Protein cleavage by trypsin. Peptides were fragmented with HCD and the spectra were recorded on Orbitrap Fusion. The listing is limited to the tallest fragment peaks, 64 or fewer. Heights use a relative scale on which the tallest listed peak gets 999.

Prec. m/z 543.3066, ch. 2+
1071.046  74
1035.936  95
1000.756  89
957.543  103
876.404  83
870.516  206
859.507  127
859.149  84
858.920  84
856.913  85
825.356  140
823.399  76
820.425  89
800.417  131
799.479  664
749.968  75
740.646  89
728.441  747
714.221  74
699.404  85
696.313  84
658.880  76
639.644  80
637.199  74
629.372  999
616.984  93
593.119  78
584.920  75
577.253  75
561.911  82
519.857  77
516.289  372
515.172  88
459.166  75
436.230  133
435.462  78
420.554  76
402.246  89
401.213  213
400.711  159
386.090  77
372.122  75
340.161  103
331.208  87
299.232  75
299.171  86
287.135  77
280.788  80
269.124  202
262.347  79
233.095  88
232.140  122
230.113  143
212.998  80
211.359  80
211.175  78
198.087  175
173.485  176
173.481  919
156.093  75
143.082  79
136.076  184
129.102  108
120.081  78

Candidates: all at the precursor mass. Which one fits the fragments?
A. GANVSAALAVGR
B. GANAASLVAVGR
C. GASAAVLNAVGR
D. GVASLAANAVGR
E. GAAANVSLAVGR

Answer: C

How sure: 99%
Assigned peaks:
143.08 int AA
198.09 b3-H2O
230.11 int ASA
232.14 y2
269.12 b4-H2O
287.14 b4
299.17 int LNA
331.21 y3
340.16 b5-H2O
402.25 y4
516.29 y5
629.37 y6
728.44 y7
799.48 y8
870.52 y9
957.54 y10